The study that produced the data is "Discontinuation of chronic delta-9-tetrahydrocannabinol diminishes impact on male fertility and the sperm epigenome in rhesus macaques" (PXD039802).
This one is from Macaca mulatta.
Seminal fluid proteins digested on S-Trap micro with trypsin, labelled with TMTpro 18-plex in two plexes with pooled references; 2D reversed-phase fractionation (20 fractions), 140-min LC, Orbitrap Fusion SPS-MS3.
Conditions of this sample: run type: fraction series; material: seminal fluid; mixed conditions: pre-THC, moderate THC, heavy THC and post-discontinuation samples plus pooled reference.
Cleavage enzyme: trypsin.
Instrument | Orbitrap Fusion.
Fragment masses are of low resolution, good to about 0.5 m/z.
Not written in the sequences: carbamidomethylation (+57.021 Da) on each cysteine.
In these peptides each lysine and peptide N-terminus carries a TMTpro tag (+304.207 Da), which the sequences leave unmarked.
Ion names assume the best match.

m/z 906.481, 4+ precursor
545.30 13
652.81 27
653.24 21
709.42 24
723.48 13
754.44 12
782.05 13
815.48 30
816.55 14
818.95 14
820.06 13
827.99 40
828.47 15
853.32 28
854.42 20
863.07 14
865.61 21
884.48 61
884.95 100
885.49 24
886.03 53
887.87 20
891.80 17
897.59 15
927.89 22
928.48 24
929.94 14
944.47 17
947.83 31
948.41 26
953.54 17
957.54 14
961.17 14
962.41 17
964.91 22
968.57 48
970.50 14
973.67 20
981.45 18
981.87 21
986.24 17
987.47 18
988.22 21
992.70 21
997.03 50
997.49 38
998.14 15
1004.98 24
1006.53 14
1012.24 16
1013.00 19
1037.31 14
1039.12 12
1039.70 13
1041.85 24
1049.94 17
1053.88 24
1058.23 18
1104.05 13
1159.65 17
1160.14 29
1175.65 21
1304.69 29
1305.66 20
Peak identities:
545.30	y4
853.32	y7 +GNH
1304.69	y11
815.48	y14++ +PDL
927.89	y16++ +PQ
1058.23	y18++ +FL
897.59	b2 +KC
754.44	b7++
827.99	b8++ +F
884.95	b9++ +L
997.03	b11++ +PQ
1159.65	b14++ +PDL
709.42	y12++ or a1
854.42	y7 13C
1305.66	y11 13C
First choice: KCCISYSFLPQPDLPQLIGNHWPSR picked at isotope +1
Estimated probability: 75%
Precursor neutral mass: 3621.895 Da (M+1 peak)